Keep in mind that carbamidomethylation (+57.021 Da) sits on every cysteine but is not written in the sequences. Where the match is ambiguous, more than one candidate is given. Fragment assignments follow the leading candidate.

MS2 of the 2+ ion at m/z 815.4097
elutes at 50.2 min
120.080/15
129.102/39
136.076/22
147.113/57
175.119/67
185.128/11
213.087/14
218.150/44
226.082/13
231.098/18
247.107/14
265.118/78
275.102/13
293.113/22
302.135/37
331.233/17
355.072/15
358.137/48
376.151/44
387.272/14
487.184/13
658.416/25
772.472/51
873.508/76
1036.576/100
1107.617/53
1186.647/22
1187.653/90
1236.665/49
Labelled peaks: 175.119 [y1+]; 387.272 [y3+]; 658.416 [y6+]; 772.472 [y7+]; 873.508 [y8+]; 1036.576 [y9+]; 1107.617 [y10+]; 1236.665 [y11+]; 293.113 [b2+]; 275.102 [b2-H2O+]; 376.151 [b3-H2O+]; 265.118 [a2+]; 213.087 [int. TE-H2O]; 231.098 [int. TE]; 302.135 [int. TEA]; 136.076 [imm(Y)]
Best hit: EYTEAYTNASLIVR
Estimated confidence: 99%
Modifications: none
Molecular formula: C72H112N18O25
Calculated mass: 1628.8046 Da
Precursor error: +0.2 ppm
Intensity explained: 63%
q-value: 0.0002
Protein match: Formate dehydrogenase-O major subunit (fdoG, P32176)
Organism: Escherichia coli
Precursor neutral mass: 1628.805 Da
Order not fixed by the main ion series: E1-Y2, A9-L11, I12-V13

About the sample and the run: Species sampled: Escherichia coli. Sample details: run type: fraction series; material: cells; pool: peptides of all growth temperatures (37°C and 42°C); extract: high pH reversed-phase peptide fraction. The protease here was trypsin. The instrument was Q Exactive.